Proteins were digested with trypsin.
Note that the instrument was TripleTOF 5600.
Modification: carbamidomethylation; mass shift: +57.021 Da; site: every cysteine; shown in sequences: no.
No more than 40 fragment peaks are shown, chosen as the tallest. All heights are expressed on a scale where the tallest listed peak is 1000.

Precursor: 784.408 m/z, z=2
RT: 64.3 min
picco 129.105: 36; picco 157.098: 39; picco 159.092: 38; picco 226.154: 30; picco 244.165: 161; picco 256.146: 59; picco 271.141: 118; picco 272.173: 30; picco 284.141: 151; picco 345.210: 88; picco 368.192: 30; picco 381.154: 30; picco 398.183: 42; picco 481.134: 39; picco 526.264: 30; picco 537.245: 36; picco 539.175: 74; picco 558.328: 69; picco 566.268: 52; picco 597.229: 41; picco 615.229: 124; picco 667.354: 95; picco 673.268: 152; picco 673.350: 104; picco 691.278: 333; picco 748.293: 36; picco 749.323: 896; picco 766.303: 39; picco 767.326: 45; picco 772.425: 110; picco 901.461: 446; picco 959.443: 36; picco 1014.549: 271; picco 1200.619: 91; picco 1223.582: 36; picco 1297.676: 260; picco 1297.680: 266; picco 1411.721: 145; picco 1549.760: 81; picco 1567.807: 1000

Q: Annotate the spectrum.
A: 157.098: b2+; 159.092: immonium W; 226.154: y2-H2O+; 244.165: y2+; 271.141: b3+; 345.210: y3+; 368.192: b4+; 398.183: internal NPW; 526.264: internal PWIE; 537.245: b5-NH3+; 558.328: y6+; 667.354: b6+; 673.350: y7+; 772.425: y8+; 901.461: y9+; 1014.549: y10+; 1200.619: y11+; 1223.582: b12+; 1297.680: y12+; 1411.721: y13+; 1567.807: p+

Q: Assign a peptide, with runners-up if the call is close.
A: GVNPWIEVDGGVTPK
Probability: 99%

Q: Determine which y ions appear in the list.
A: y2, y3, y6, y7, y8, y9, y10, y11, y12 and y13.

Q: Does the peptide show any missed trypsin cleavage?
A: No, none.